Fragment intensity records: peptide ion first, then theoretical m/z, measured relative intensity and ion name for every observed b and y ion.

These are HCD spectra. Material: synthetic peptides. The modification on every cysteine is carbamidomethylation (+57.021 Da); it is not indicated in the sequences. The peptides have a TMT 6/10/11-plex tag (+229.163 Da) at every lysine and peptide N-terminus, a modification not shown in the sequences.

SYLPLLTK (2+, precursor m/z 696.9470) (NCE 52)
317.202 100 b1
376.276 15 y1
477.323 11 y2
480.266 37 b2
590.407 4 y3
593.350 13 b3
690.402 1 b4
703.492 1 y4
800.544 2 y5

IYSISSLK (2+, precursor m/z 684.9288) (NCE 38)
343.254 100 b1
376.276 72 y1
489.360 22 y2
506.318 38 b2
576.392 22 y3
593.350 40 b3
663.424 46 y4
706.434 18 b4
776.508 12 y5
793.466 12 b5
863.540 23 y6
880.498 7 b6
993.582 3 b7
1026.603 17 y7

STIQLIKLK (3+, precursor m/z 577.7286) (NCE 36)
317.202 44 b1
376.276 100 y1
418.250 44 b2
423.812 44 y3++
480.355 56 y4++
489.360 78 y2
531.334 56 b3
536.897 44 y5++
600.926 56 y6++
621.913 89 b7++
657.468 33 y7++
659.393 78 b4
678.455 33 b8++
707.992 56 y8++
772.477 67 b5
846.618 56 y3
885.561 44 b6
959.702 33 y4
1072.786 11 y5
1200.844 11 y6

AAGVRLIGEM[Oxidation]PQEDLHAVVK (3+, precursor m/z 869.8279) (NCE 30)
376.276 67 y1
391.758 50 y5++
448.300 17 y6++
475.344 67 y2
574.413 67 y3
645.450 100 y4
682.890 33 y10++
782.509 50 y5
799.432 17 b13++
856.946 83 b14++
895.593 33 y6
913.488 33 b15++
982.017 50 b16++
1017.536 50 b17++
1067.070 33 b18++
1116.604 17 b19++

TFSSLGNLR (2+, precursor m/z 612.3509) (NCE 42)
175.119 100 y1
288.203 15 y2
331.218 42 b1
402.246 4 y3
459.267 11 y4
478.286 19 b2
565.318 26 b3
652.350 52 b4
659.383 8 y6
746.416 13 y7
765.434 12 b5
822.456 26 b6
893.484 14 y8
936.499 16 b7

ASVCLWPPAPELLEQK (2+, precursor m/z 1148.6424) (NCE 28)
301.207 6 b1
376.276 11 y1
388.239 4 b2
487.308 13 b3
504.334 9 y2
633.377 5 y3
647.338 14 b4
675.895 9 y10++
746.461 2 y4
760.422 44 b5
859.545 3 y5
946.502 100 b6
1043.555 3 b7
1085.640 11 y7
1156.677 3 y8
1211.644 3 b9
1253.730 6 y9
1350.783 53 y10
1536.862 2 y11

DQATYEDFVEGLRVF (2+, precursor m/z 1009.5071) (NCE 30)
345.197 57 b1
473.256 28 b2
544.293 27 b3
591.361 64 y5
645.341 27 b4
808.404 13 b5
819.472 7 y7
877.433 73 b13++
926.968 33 b14++
937.446 24 b6
966.541 100 y8
1052.473 99 b7
1081.568 24 y9
1199.542 17 b8
1210.610 11 y10
1298.610 17 b9
1373.674 17 y11
1427.653 27 b10
1474.721 15 y12
1545.758 9 y13
1673.817 11 y14

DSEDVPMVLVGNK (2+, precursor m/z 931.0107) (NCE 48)
345.197 26 b1
376.276 11 y1
432.229 10 b2
490.319 5 y2
547.340 12 y3
561.272 16 b3
646.409 6 y4
676.299 100 b4
759.493 3 y5
775.367 16 b5
858.561 1 y6
872.420 6 b6
1003.460 4 b7

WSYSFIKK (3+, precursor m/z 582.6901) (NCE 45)
367.270 6 y2++
376.276 100 y1
416.250 45 b1
423.812 6 y3++
497.347 10 y4++
503.282 43 b2
540.863 7 y5++
622.394 7 y6++
665.910 17 y7++
685.897 4 b7++
733.534 20 y2
753.377 52 b4
846.618 10 y3
900.445 35 b5
993.686 9 y4
1013.529 17 b6
1080.718 10 y5

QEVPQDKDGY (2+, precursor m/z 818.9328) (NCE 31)
358.229 14 b1
487.271 48 b2
526.267 3 y7++
586.340 53 b3
642.372 6 b7++
699.885 70 b8++
711.387 38 y4
728.396 7 b9++
811.451 4 b5
826.414 9 y5
926.478 34 b6
954.473 3 y6
1051.526 100 y7
1150.594 16 y8
1279.637 14 y9

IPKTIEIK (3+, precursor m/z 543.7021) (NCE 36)
343.254 31 b1
376.276 8 y1
399.286 3 b3++
449.810 5 b4++
489.360 8 y2
506.352 6 b5++
570.873 11 b6++
595.400 2 y6++
618.402 9 y3
627.415 3 b7++
643.926 100 y7++
731.486 4 y4
832.534 5 y5
1140.739 1 b6